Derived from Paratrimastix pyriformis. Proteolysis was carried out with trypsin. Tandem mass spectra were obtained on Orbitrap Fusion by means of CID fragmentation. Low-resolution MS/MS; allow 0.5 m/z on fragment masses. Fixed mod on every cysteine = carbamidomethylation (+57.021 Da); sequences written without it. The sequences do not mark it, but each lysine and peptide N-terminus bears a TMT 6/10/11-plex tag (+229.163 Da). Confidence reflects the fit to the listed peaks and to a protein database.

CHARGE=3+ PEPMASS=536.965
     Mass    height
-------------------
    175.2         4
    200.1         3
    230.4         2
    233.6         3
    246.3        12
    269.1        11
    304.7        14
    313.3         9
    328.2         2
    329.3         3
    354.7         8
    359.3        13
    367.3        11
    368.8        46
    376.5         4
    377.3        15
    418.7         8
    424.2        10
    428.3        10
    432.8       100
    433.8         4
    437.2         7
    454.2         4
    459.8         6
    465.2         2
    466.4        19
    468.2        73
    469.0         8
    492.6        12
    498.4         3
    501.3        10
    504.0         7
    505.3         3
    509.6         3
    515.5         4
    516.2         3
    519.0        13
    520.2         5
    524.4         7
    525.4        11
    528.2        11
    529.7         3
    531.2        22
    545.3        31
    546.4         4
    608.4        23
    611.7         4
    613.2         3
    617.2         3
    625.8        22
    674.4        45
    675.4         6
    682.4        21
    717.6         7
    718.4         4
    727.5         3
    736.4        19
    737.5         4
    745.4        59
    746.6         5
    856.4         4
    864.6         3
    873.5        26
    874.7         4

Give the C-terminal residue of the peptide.
The residue is arginine (R).

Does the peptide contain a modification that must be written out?
The answer is no.

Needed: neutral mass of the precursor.
1607.873 Da; that is (m/z − 1.00728) times 3.

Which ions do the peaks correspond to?
175.2 = y1+, 246.3 = y2+, 269.1 = b3++, 304.7 = b4++, 359.3 = y3+, 367.3 = b1+, 368.8 = b5++, 428.3 = y7-H2O++, 432.8 = b6++, 437.2 = y7++, 466.4 = b2+, 468.2 = b7++, 501.3 = y8++, 531.2 = precursor-H2O+++, 545.3 = y4+, 546.4 = y4+ isotope, 608.4 = b4+, 625.8 = b9++, 674.4 = y5+, 675.4 = y5+ isotope, 682.4 = b10++, 727.5 = y6-H2O+, 736.4 = b5+, 737.5 = b5+ isotope, 745.4 = y6+, 746.6 = y6+ isotope, 856.4 = y7-NH3+, 864.6 = b6+, 873.5 = y7+, 874.7 = y7+ isotope

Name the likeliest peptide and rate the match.
HVAAQQAEWLAR - 99%

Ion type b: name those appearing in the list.
b1, b2, b3, b4, b5, b6, b7, b9 and b10.

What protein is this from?
Uncharacterized protein (PAPYR_10120, A0ABQ8UCE1), residues 376 to 387.